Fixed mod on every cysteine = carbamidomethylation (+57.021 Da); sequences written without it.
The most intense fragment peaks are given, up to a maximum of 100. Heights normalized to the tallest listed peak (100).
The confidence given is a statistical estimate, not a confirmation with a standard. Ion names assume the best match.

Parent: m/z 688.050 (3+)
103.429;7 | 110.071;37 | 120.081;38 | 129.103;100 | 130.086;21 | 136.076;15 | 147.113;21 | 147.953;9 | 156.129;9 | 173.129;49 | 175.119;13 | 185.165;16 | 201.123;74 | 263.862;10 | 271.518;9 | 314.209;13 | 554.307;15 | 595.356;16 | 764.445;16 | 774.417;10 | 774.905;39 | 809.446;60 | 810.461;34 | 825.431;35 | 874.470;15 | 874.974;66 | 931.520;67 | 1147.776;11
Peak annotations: 175.12 = y1, 554.31 = y6, 764.45 = y8, 774.91 = y15(2+), 825.43 = y16(2+), 874.97 = y17(2+), 931.52 = y18(2+), 201.12 = b2, 314.21 = b3, 809.45 = b8-18, 173.13 = a2
Sequence: TVIVTPSQ[Deamidated]RDTVPLPPGGAR
Confidence in the match: more likely than not
Close rivals: none
Observed mass: 2061.128 Da

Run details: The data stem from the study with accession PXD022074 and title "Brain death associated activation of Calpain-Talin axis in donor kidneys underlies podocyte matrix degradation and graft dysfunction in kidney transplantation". Organism(s): Homo sapiens. Sample details: run type: fraction series; material: kidney cortex biopsy, pooled; fraction: gel slice 11. The enzyme used for digestion was trypsin. Measured on Q Exactive HF.